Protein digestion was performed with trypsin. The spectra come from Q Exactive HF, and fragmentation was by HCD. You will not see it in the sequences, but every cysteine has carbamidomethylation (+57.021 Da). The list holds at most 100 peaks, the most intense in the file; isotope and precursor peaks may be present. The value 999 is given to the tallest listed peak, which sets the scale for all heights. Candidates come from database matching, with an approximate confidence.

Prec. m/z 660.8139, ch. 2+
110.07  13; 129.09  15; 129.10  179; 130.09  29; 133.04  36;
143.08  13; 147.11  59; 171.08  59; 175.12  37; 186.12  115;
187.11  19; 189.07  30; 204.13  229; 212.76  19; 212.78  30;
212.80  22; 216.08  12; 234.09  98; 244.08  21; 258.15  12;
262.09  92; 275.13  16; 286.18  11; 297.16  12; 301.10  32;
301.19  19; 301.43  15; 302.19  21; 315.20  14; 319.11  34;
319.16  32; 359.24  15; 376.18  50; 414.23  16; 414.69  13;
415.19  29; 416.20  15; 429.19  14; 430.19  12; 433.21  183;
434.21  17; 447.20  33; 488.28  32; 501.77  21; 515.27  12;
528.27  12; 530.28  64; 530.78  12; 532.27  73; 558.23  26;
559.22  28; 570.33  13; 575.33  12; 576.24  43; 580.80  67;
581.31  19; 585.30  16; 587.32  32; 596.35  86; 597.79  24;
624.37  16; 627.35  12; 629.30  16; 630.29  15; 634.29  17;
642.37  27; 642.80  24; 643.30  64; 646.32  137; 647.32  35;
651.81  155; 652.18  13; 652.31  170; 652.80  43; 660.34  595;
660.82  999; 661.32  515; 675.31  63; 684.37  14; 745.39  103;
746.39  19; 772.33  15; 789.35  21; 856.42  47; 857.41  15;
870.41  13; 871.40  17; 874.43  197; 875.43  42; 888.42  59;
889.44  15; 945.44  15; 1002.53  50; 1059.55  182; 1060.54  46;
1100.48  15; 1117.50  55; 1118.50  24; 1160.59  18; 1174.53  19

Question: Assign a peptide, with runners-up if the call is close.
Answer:
  CTGKEVNVGGDGK	firm

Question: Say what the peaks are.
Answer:
y(1): 147.11
y(2): 204.13
y(3): 319.16
y(4): 376.18
y(5): 433.21
y(6): 532.27
y(7): 646.32
y(8): 745.39
y(9): 874.43
y(10): 1002.53
y(10)++: 501.77
y(11): 1059.55
y(11)++: 530.28
y(12): 1160.59
y(12)++: 580.80
b(2): 262.09
b(3): 319.11
b(4): 447.20
b(5): 576.24
b(6): 675.31
b(7): 789.35
b(8): 888.42
b(9): 945.44
b(11): 1117.50
b(12): 1174.53
y(1)-H2O: 129.10
y(1)-NH3: 130.09
y(2)-H2O: 186.12
y(2)-NH3: 187.11
y(5)-H2O: 415.19
y(9)-H2O: 856.42
y(9)-NH3: 857.41
b(2)-H2O: 244.08
b(3)-H2O: 301.10
b(4)-H2O: 429.19
b(5)-H2O: 558.23
b(5)-NH3: 559.22
b(7)-NH3: 772.33
b(8)-H2O: 870.41
b(8)-NH3: 871.40
b(11)-NH3: 1100.48
a(1): 133.04
a(2): 234.09
a(6): 647.32
p-H2O++: 651.81
p-NH3++: 652.31
p++: 660.82
internal-KE: 258.15
internal-GKEV: 414.23
y(5)-H2O isotope: 416.20
y(5) isotope: 434.21
y(11)++ isotope: 530.78
y(12)++ isotope: 581.31
p-NH3++ isotope: 652.80
p++ isotope: 661.32
y(8) isotope: 746.39
y(9) isotope: 875.43
b(11) isotope: 1118.50

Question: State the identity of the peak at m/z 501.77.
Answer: The peak at m/z 501.77 is assigned to y(10)++, which represents the last 10 residues (KEVNVGGDGK), charge 2+.

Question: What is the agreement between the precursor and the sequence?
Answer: From the calculated m/z, 660.8143, an error of -0.5 ppm follows.